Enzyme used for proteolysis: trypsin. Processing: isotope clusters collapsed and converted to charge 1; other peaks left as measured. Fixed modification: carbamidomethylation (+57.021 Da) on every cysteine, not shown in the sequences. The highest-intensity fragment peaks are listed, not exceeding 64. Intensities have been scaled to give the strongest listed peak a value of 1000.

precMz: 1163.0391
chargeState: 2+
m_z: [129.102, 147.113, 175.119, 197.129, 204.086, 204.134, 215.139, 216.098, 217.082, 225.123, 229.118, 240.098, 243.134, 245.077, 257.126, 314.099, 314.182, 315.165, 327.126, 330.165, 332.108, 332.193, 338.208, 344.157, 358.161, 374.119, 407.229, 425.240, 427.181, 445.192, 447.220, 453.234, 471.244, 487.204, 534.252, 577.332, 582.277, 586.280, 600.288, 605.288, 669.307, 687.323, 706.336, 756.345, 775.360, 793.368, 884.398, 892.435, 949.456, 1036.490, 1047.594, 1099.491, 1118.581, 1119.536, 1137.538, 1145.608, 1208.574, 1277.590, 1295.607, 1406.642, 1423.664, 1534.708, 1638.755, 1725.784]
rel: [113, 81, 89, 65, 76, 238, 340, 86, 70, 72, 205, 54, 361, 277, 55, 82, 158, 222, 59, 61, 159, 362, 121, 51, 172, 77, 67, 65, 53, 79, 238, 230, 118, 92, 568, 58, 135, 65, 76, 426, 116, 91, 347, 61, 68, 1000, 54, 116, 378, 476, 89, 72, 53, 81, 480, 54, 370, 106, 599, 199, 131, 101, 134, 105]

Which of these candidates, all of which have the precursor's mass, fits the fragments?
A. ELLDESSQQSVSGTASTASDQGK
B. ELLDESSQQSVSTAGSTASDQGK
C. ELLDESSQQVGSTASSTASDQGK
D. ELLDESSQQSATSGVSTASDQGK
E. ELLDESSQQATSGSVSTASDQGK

ELLDESSQQSATSGVSTASDQGK (D). The number of matched b and y ions is 17 for A, 17 for B, 16 for C, 21 for D and 18 for E.

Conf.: high
Identified fragments:
| m/z | ion |
|---|---|
| 147.11 | y1 |
| 204.13 | y2 |
| 332.19 | y3 |
| 447.22 | y4 |
| 534.25 | y5 |
| 605.29 | y6 |
| 706.34 | y7 |
| 793.37 | y8 |
| 892.44 | y9 |
| 949.46 | y10 |
| 1036.49 | y11 |
| 1137.54 | y12 |
| 1208.57 | y13 |
| 1295.61 | y14 |
| 1423.66 | y15 |
| 1638.76 | y17 |
| 1725.78 | y18 |
| 243.13 | b2 |
| 471.24 | b4 |
| 600.29 | b5 |
| 687.32 | b6 |
| 129.10 | y1-H2O |
| 314.18 | y3-H2O |
| 315.17 | y3-NH3 |
| 775.36 | y8-H2O |
| 1119.54 | y12-H2O |
| 1277.59 | y14-H2O |
| 1406.64 | y15-NH3 |
| 1534.71 | y16-NH3 |
| 225.12 | b2-H2O |
| 338.21 | b3-H2O |
| 453.23 | b4-H2O |
| 582.28 | b5-H2O |
| 669.31 | b6-H2O |
| 756.35 | b7-H2O |
| 884.40 | b8-H2O |
| 1099.49 | b10-H2O |
| 215.14 | a2 |
| 216.10 | internal SQ |
| 217.08 | internal ES |
| 229.12 | internal LD |
| 245.08 | internal DE |
| 257.13 | internal QQ |
| 314.10 | internal DES-H2O |
| 332.11 | internal DES |
| 344.16 | internal SQQ |
| 358.16 | internal LDE |
| 445.19 | internal LDES |